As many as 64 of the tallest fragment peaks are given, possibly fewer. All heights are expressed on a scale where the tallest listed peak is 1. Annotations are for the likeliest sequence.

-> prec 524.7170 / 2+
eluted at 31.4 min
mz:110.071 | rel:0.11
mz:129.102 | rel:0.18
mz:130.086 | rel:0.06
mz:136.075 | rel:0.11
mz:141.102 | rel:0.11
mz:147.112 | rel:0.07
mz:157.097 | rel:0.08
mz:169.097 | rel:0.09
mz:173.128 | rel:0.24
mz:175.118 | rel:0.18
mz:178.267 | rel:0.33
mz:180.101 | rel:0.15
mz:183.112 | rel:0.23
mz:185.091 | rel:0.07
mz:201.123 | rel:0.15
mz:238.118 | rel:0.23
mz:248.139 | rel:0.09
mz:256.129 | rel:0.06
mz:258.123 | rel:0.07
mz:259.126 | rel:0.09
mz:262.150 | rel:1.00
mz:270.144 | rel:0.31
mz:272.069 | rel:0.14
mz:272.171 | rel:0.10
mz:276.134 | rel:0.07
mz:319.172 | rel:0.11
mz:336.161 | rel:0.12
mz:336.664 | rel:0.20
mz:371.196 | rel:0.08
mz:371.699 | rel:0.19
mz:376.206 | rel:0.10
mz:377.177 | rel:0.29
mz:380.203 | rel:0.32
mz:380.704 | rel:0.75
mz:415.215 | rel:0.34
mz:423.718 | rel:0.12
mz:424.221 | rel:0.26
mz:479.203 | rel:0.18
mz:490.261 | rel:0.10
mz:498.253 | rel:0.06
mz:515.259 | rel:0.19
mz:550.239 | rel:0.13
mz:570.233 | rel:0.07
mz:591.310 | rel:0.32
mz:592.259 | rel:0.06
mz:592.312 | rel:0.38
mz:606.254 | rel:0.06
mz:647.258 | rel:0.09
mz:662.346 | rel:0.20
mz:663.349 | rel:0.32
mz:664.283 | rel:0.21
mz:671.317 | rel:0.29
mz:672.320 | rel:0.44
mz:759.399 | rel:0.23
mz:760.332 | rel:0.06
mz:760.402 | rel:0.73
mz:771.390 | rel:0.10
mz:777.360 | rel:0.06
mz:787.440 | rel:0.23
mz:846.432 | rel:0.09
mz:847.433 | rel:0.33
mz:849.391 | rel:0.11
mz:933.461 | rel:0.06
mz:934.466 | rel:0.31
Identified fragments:
  175.12 y1 +R
  319.17 y3 +SG
  479.20 y4 +C[Carbamidomethyl]
  550.24 y5 +A
  664.28 y6 +N
  777.36 y7 +L
  272.07 b2 +[Gln->pyro-Glu]-QC[Carbamidomethyl]
  570.23 b5 +LNA
  647.26 y6-NH3
  760.33 y7-NH3
What it could be:
- [Gln->pyro-Glu]-QC[Carbamidomethyl]LNAC[Carbamidomethyl]SGR [0.90]
Modifications: cyclisation to pyroglutamate on the N-terminus, carbamidomethylation on C2 and carbamidomethylation on C6
Chemical formula: C39H65N15O15S2
Error: -3.0 ppm
Share of listed intensity explained: 10%
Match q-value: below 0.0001
Source protein: Tenascin-R (TNR, A0A096NDK5)
Protein positions: 296-304

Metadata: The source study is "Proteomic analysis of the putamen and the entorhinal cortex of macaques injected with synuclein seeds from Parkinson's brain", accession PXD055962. Protein digestion was performed with trypsin. These are HCD spectra acquired on Orbitrap Fusion Lumos.